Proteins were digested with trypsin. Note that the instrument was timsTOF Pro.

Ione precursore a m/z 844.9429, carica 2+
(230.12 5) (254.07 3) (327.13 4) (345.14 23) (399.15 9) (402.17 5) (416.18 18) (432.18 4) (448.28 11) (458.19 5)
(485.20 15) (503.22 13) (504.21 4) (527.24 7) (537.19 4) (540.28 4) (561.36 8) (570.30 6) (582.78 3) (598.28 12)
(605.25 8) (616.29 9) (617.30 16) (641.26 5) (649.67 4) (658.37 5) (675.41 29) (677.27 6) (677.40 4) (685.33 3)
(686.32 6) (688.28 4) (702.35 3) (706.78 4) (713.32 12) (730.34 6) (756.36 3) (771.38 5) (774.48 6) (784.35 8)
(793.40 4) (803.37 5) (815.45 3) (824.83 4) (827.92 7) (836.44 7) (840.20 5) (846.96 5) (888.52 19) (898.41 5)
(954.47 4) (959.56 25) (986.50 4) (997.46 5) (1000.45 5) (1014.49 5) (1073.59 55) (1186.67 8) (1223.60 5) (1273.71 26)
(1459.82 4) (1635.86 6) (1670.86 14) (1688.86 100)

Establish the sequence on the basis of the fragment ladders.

Precursor m/z = 844.9429, charge = 2+, neutral mass = 1687.871 Da.

y fragments, read from the C-terminus, starting with one water and one proton (19.018):
y ion 448.28: +429.26 = an unassigned stretch
y ion 561.36: +113.08 = L/I
y ion 675.41: +114.05 = N
y ion 774.48: +99.07 = V
y ion 888.52: +114.04 = N
y ion 959.56: +71.04 = A
y ion 1073.59: +114.03 = N
y ion 1186.67: +113.08 = L/I
y ion 1273.71: +87.04 = S
Difference between MH+ and the last y ion: 415.17 = an unassigned stretch

The b-ion series, read from the N-terminus, with a start of 1.007 (one proton):
b2 230.12: +229.11 = maybe Q + T; order not shown
b3 345.14: +115.02 = D
b4 416.18: +71.04 = A
b5 503.22: +87.04 = S
b6 616.29: +113.07 = L/I
b7 730.34: +114.05 = N
b ion 1014.49: +284.15 = maybe Q + R; order not shown

These steps get as far as <gap 229.11>DASLNANVNL<gap 429.26>, leaving the gaps open. L is written for L/I.

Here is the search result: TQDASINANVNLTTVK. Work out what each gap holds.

229.11 = TQ (calculated 229.106)
429.26 = TTVK (calculated 429.259)
Whole peptide: calculated 1687.874 Da, measured 1687.871.

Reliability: 99%
Peak assignments:
1073.59 y_10
675.41 y_6
1273.71 y_12
959.56 y_9
345.14 b_3
888.52 y_8
416.18 b_4
485.20 b_5-H2O
503.22 b_5
598.28 b_6-H2O
713.32 b_7-NH3
448.28 y_4
616.29 b_6
399.15 b_4-NH3
561.36 y_5
784.35 b_8-NH3
1186.67 y_11
836.44 precursor-NH3^2
730.34 b_7
774.48 y_7
997.46 b_10-NH3
230.12 b_2
1223.60 b_12-H2O
1014.49 b_10
658.37 y_6-NH3
986.50 a_10
327.13 b_3-H2O